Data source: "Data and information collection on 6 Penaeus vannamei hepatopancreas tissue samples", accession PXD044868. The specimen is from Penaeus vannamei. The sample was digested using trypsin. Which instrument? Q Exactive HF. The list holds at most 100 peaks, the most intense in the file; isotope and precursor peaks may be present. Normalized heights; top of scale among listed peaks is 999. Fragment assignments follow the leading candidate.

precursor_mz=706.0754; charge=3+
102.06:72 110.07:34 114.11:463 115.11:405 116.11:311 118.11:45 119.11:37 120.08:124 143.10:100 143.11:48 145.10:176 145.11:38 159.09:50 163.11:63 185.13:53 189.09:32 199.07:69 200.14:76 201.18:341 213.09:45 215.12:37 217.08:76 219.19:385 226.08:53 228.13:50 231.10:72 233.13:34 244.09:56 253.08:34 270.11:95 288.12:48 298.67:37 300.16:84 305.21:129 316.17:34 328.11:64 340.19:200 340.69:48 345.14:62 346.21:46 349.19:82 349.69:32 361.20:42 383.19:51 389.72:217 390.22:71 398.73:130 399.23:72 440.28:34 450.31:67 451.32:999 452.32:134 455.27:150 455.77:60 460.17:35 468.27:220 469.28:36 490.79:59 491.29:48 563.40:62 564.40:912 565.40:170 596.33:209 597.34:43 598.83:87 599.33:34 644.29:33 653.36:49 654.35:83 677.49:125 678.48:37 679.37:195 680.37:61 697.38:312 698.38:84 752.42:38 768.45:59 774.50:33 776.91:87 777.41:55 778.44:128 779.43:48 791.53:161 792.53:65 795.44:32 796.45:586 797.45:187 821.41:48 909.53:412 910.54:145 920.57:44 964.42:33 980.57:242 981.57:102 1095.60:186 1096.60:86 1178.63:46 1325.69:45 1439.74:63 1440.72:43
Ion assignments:
- y1, 451.32
- y2, 564.40
- y3, 677.49
- y4, 791.53
- y5, 920.57
- b1, 468.27
- b2, 596.33
- b3, 697.38
- b4, 796.45
- b5, 909.53
- b6, 980.57
- b7, 1095.60
- b9, 1325.69
- b10, 1439.74
- y4-NH3, 774.50
- b3-H2O, 679.37
- b4-H2O, 778.44
- b8-H2O, 1178.63
- a1, 440.28
- a4, 768.45
- int. LA, 185.13
- int. DT-CO, 189.09
- int. DT-H2O, 199.07
- int. NL-CO, 200.14
- int. TE-H2O, 213.09
- int. DT, 217.08
- int. EN-H2O, 226.08
- int. NL, 228.13
- int. TE, 231.10
- int. EN, 244.09
- int. ADT-H2O, 270.11
- int. ADT, 288.12
- int. LAD, 300.16
- int. TEN, 345.14
- int. DTEN, 460.17
- imm(E), 102.06
- tag ion, 305.21
- reporter ion, 114.11
- reporter ion, 115.11
- reporter ion, 116.11
- reporter ion, 118.11
- reporter ion, 119.11
- y1 isotope, 452.32
- b1 isotope, 469.28
- y2 isotope, 565.40
- b2 isotope, 597.34
- y3 isotope, 678.48
- b3-H2O isotope, 680.37
- b3 isotope, 698.38
- b4-H2O isotope, 779.43
- y4 isotope, 792.53
- b4 isotope, 797.45
- b5 isotope, 910.54
- b6 isotope, 981.57
- b7 isotope, 1096.60
Possible peptides:
  [iTRAQ8plex]-YQTVLADTENLLK[iTRAQ8plex] [0.99]
PTMs: an iTRAQ 8-plex tag on the N-terminus and an iTRAQ 8-plex tag on K13
Chemical formula: C81[13C]14H158N22[15N]2O29
Precursor mass error: +0.3 ppm
Intensity explained: 70%
Source protein: Putative ribosome-binding protein 1 isoform X4 (C7M84_002150, A0A3R7N799)
Protein positions: 106-118
Organism: Penaeus vannamei
Precursor neutral mass: 2115.204 Da
Order not shown by the fragments: none